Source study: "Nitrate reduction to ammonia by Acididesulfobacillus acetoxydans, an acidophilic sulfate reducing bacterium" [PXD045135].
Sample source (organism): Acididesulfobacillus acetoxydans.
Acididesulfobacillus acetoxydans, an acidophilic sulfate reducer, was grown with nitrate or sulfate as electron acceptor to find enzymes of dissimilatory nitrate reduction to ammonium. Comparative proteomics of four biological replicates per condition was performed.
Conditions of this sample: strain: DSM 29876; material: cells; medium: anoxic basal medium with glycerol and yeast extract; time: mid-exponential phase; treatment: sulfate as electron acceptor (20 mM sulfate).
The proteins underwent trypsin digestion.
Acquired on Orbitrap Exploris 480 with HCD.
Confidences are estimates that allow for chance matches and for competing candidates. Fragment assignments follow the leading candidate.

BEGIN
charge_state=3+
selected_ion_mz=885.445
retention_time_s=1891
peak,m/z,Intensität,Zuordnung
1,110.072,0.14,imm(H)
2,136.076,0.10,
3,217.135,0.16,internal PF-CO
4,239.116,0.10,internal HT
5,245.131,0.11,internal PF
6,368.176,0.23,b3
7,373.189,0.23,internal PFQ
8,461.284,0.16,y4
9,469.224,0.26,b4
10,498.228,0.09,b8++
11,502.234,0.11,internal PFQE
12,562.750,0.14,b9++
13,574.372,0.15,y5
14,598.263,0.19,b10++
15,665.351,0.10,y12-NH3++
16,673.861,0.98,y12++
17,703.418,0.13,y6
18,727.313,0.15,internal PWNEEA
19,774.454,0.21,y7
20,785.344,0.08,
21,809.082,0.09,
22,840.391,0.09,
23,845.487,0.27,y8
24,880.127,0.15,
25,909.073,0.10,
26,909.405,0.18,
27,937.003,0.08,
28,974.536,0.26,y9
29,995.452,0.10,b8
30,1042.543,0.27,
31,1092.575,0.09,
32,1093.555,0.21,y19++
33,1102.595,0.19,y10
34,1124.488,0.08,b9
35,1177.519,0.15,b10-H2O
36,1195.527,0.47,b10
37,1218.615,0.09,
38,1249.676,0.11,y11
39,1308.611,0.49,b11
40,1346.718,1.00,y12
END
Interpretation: MVHTPWNEEAIPFQEAAEIGTRK
Assignment confidence: almost certain
Mods: none
Monoisotopic mass: 2653.2959 Da
Backbone bonds with an ion: 14 of 22
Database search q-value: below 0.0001
Protein match: Stage IV sporulation protein A (DEACI_2607, A0A8S0Y3G1)
Species: Acididesulfobacillus acetoxydans
Residues the ladder does not order: M1-H3, P5-E8, G20-K23